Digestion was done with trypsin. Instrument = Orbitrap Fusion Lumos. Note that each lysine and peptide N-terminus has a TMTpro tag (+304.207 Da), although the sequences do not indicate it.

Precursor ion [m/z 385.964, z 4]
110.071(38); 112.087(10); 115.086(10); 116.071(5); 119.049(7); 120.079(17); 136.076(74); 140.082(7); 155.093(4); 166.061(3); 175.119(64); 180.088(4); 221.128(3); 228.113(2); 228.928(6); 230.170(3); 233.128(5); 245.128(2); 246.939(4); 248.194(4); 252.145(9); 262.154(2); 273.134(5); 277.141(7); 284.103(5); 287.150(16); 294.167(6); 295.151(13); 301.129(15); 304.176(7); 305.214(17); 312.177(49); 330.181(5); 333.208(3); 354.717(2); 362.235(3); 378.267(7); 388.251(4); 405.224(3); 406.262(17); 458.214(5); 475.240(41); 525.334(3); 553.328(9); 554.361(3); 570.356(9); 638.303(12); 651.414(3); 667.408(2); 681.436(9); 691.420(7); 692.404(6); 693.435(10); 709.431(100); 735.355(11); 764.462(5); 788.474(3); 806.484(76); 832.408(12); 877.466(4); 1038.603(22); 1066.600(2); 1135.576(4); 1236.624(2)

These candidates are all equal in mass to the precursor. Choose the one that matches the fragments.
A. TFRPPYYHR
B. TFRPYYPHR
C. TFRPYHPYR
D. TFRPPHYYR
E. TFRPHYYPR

Choose A, TFRPPYYHR. b and y ions matched: 12 for A, 10 for B, 9 for C, 10 for D and 9 for E.

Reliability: 99%
Labelled peaks: 709.43 b3 | 806.48 b4 | 136.08 immonium Y | 175.12 y1 | 312.18 y2 | 475.24 y3 | 110.07 immonium H | 1038.60 a6 | 406.26 b1 | 305.21 whole tag | 120.08 immonium F | 301.13 int. YH | 295.15 y2-NH3 | 832.41 y6 | 638.30 y4 | 735.36 y5 | 112.09 immonium R-NH3 | 553.33 b2 | 681.44 a3 | 378.27 a1 | 691.42 b3-H2O | 304.18 int. FR | 294.17 y2-H2O | 692.40 b3-NH3 | 458.21 y3-NH3 | 273.13 int. YH-CO | 1135.58 y8 | 788.47 b4-H2O | 525.33 a2 | 1066.60 b6